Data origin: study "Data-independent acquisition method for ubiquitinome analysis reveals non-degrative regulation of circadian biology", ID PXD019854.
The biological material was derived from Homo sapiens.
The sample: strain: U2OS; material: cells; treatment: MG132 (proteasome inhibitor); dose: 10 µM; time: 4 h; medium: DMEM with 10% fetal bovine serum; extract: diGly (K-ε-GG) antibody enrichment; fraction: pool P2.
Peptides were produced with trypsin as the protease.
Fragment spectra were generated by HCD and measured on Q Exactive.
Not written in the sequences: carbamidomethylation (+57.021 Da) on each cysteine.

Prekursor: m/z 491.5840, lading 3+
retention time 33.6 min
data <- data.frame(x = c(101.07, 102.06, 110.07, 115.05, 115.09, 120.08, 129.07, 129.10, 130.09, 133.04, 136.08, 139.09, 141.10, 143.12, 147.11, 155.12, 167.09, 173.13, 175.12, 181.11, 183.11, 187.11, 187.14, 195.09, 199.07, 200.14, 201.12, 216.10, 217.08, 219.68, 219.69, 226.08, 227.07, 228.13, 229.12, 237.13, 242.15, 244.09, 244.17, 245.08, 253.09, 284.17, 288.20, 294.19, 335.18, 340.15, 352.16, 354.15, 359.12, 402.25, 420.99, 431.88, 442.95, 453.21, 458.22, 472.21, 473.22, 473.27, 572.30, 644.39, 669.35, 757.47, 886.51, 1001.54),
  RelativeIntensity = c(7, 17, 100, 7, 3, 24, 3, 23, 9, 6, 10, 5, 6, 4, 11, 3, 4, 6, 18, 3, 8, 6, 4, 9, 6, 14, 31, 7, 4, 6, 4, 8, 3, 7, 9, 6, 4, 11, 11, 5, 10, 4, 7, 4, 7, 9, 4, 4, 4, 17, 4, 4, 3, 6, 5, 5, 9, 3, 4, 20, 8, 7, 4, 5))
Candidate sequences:
  VENEDEIK(gg)NLR (0.99)
Chemical formula: C60H101N19O24
Explained intensity: 24%
Backbone bonds with an ion: 8 of 10
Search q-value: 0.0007
Protein's organism: Homo sapiens
Stretches of unproven order: V1-E2, N3-E4
Interpreted peaks:
Imm-E	102.06
y1	175.12
a2	201.12
b2	229.12
y2	288.20
internal NED	359.12
y3	402.25
y4	644.39
y5	757.47
y6	886.51
y7	1001.54